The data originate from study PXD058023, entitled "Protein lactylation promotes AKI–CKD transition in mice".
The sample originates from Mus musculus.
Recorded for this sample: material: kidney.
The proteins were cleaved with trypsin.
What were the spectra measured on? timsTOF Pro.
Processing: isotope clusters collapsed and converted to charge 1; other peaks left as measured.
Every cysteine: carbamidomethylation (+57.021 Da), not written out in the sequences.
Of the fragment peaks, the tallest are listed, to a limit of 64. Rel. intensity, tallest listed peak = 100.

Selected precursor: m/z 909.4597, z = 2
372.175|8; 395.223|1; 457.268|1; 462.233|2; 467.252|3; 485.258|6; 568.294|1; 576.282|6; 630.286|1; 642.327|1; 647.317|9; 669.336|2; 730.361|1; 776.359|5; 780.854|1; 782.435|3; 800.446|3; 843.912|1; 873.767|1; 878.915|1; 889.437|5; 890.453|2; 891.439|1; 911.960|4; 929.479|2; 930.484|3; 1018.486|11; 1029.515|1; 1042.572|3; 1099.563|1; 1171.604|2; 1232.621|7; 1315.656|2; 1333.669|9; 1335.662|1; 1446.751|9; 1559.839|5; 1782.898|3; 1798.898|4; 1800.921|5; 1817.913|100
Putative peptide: EEIITK(+86.04)EIEANEWK (prob. 0.90)
Calculated monoisotopic mass: 1816.9095 Da
Precursor mass error: -2.5 ppm
Share of listed intensity explained: 85%
Bond coverage: 10 of 13
From protein: Transforming acidic coiled-coil-containing protein 1 (Tacc1, Q6Y685)
Neutral mass: 1816.905 Da
Stretches of unproven order: E12-K14
Peak annotations:
372.175|8 [b3+]; 395.223|1 [?]; 457.268|1 [a4+]; 462.233|2 [y3+]; 467.252|3 [b4-H2O+]; 485.258|6 [b4+]; 568.294|1 [b5-H2O+]; 576.282|6 [y4+]; 630.286|1 [y5-NH3+]; 642.327|1 [?]; 647.317|9 [y5+]; 669.336|2 [?]; 730.361|1 [?]; 776.359|5 [y6+]; 780.854|1 [?]; 782.435|3 [b6-H2O+]; 800.446|3 [b6+]; 843.912|1 [?]; 873.767|1 [?]; 878.915|1 [?]; 889.437|5 [y7+]; 890.453|2 [?]; 891.439|1 [?]; 911.960|4 [?]; 929.479|2 [b7+]; 930.484|3 [?]; 1018.486|11 [y8+]; 1029.515|1 [?]; 1042.572|3 [b8+]; 1099.563|1 [?]; 1171.604|2 [b9+]; 1232.621|7 [y9+]; 1315.656|2 [y10-H2O+]; 1333.669|9 [y10+]; 1335.662|1 [?]; 1446.751|9 [y11+]; 1559.839|5 [y12+]; 1782.898|3 [?]; 1798.898|4 [?]; 1800.921|5 [?]; 1817.913|100 [parent+]